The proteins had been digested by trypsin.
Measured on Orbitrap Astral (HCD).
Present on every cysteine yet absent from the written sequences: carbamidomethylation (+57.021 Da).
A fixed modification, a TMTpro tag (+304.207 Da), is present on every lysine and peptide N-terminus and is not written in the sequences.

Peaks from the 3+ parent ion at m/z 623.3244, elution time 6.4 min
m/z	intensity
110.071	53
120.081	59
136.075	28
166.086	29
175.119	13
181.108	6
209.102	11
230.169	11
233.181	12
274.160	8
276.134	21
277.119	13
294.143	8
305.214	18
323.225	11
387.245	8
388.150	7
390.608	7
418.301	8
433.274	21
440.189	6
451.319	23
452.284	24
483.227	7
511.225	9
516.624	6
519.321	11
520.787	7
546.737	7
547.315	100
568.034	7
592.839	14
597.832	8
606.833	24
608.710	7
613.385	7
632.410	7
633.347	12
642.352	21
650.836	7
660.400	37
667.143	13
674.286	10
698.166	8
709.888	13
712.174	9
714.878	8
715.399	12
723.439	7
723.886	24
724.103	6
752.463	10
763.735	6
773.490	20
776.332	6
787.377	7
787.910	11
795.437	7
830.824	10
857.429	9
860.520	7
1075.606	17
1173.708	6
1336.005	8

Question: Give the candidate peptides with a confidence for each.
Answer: QNLLSQSHAYQQF
P(correct): 99%

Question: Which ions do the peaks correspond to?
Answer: 166.086 is y1+, 294.143 is y2+, 433.274 is b1+, 547.315 is b2+, 660.400 is b3+, 773.490 is b4+, 860.520 is b5+, 1075.606 is b7+, 606.833 is b8++, 642.352 is b9++, 723.886 is b10++, 787.910 is b11++, 276.134 is y2-H2O+, 277.119 is y2-NH3+, 776.332 is y6-NH3+, 597.832 is b8-H2O++, 633.347 is b9-H2O++, 714.878 is b10-H2O++, 519.321 is a2+, 632.410 is a3+, 181.108 is int HA-CO, 209.102 is int HA, 440.189 is int SQSH, 110.071 is immonium H, 120.081 is immonium F, 136.075 is immonium Y, 305.214 is intact tag